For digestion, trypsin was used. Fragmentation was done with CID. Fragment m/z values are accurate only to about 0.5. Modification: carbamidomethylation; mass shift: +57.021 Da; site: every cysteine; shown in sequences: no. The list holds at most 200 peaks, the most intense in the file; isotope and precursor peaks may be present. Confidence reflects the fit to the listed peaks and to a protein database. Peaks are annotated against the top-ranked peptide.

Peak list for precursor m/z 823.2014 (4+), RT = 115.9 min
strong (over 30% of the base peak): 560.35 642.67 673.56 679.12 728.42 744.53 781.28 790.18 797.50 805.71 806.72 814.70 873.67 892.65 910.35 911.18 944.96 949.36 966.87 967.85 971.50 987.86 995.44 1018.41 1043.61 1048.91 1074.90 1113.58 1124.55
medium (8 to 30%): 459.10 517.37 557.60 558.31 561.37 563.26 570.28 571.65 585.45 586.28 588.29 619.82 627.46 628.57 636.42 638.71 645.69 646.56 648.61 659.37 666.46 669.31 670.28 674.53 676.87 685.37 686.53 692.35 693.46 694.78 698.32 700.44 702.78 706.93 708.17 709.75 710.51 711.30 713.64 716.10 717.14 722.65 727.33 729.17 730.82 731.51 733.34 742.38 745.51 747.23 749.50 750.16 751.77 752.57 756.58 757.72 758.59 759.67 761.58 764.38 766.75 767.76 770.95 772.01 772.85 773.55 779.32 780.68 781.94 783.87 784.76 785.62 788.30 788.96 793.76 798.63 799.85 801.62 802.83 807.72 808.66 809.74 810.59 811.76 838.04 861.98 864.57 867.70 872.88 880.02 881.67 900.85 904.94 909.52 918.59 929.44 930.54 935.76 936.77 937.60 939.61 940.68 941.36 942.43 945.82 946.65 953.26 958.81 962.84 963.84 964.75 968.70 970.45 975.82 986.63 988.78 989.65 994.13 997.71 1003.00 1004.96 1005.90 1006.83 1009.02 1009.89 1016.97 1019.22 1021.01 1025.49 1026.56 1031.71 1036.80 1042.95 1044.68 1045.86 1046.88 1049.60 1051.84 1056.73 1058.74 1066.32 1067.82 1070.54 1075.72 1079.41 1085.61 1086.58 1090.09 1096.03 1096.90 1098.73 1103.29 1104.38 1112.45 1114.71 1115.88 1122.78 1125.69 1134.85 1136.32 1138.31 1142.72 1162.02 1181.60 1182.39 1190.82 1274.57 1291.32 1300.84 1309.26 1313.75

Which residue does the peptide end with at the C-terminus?
Lysine (K).

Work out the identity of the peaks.
560.35 → y5
561.37 → y5 M+1
642.67 → b11²⁺
673.56 → y6
674.53 → y6 M+1
728.42 → b13²⁺ or b6-NH3
744.53 → y7
911.18 → b25³⁺
929.44 → y9
971.50 → b8
1018.41 → b18²⁺
1043.61 → y10
1044.68 → y10 M+1
1074.90 → b19²⁺
1124.55 → y21²⁺ or b20²⁺
1142.72 → y11

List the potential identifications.
  KKYDIPIIAQLTASNTNYLVNGQAINEGLK, probability 99%

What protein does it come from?
5-methyltetrahydrofolate-homocysteine methyltransferase (metH, A0A0H3KAS5), residues 159 to 188.

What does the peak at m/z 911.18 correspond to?
The identity of the m/z 911.18 peak is b25³⁺: the first 25 residues (KKYDIPIIAQLTASNTNYLVNGQAI), charge 3+.